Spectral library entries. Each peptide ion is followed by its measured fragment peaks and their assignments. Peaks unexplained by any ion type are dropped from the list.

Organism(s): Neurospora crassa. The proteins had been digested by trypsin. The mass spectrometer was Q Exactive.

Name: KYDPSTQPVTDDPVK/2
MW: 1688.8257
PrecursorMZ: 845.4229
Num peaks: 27
101.108 172 a1
129.103 999 y1-H2O
130.086 256 y1-NH3
136.076 85 immonium Y
147.113 449 y1
169.134 348 PV-CO internal
185.092 62 PS internal
197.128 153 PV internal
246.181 197 y2
274.156 72 b2-H2O
292.165 64 b2
332.109 67 TDD internal
343.234 798 y3
379.199 48 a3
389.183 93 b3-H2O
390.164 58 b3-NH3
407.193 455 b3
413.202 63 PVTD internal
414.199 169 PSTQ internal
458.260 215 y4
573.282 43 y5
674.333 171 y6
820.377 251 b7
870.455 577 y8
1099.560 45 y10
1265.646 50 y12-H2O
1283.646 394 y12
Confidence: secure

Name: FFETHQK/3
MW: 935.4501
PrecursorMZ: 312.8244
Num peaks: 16
102.055 20 immonium E
110.072 168 immonium H
120.081 999 immonium F
129.103 111 y1-H2O
130.086 36 y1-NH3
147.113 29 y1
221.104 23 TH-H2O internal
239.114 46 TH internal
257.161 40 y2-H2O
258.145 55 y2-NH3
266.124 26 HQ internal
267.149 18 a2
275.172 31 y2
367.172 29 THQ internal
412.231 27 y3
513.280 28 y4
Confidence: secure

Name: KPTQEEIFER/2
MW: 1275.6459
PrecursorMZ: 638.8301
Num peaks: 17
101.108 158 a1
102.056 209 immonium E
112.088 97 immonium R-NH3
120.081 251 immonium F
158.092 143 y1-NH3
175.119 999 y1
209.129 247 b2-NH3
226.154 483 b2
304.163 104 y2
310.177 104 b3-NH3
451.234 97 y3
693.353 378 y5
822.394 440 y6
933.414 98 y7-NH3
950.447 429 y7
1051.503 626 y8
1148.564 866 y9
Confidence: secure

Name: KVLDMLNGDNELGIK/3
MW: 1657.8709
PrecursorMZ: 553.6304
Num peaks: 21
104.053 463 immonium M
129.103 999 y1-H2O
130.087 416 y1-NH3
147.113 667 y1
211.143 89 b2-NH3
260.197 178 y2
317.219 612 y3
323.244 94 b3-H2O
328.188 175 VLD internal
341.255 157 b3
360.158 182 LDM internal
430.303 384 y4
438.270 83 b4-H2O
456.283 468 b4
559.332 355 a5
587.321 625 b5
656.356 91 y6-NH3
673.388 444 y6
788.417 142 y7
845.444 330 y8
959.483 325 y9
Confidence: secure